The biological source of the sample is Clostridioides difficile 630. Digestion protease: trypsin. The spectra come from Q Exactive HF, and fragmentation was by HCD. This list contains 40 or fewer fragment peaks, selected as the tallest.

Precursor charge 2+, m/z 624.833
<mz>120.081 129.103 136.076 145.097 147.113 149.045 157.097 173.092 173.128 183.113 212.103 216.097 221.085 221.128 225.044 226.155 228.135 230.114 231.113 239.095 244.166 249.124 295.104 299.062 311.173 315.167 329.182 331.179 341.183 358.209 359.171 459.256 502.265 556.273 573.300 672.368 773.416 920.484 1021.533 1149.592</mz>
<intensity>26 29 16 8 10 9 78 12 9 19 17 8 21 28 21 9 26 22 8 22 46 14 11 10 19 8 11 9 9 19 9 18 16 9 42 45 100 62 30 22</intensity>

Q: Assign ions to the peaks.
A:
| m/z | ion |
|---|---|
| 147.113 | y_1 |
| 244.166 | y_2 |
| 358.209 | y_3 |
| 459.256 | y_4 |
| 573.300 | y_5 |
| 672.368 | y_6 |
| 773.416 | y_7 |
| 920.484 | y_8 |
| 1021.533 | y_9 |
| 1149.592 | y_11 |
| 157.097 | b_2 |
| 228.135 | b_3 |
| 329.182 | b_4 |
| 226.155 | y_2-18 |
| 341.183 | y_3-17 |
| 556.273 | y_5-17 |
| 502.265 | y_9-18^2 |
| 311.173 | b_4-18 |
| 129.103 | a_2 |
| 145.097 | int AT-28 |
| 173.092 | int AT |
| 212.103 | int NP |
| 216.097 | int NT |
| 221.128 | int TF-28 |
| 230.114 | int GAT |
| 231.113 | int TF-18 |
| 249.124 | int TF |
| 315.167 | int TVN |
| 120.081 | immonium F |

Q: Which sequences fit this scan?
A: VGATFTVNTNPK (prob. 99%)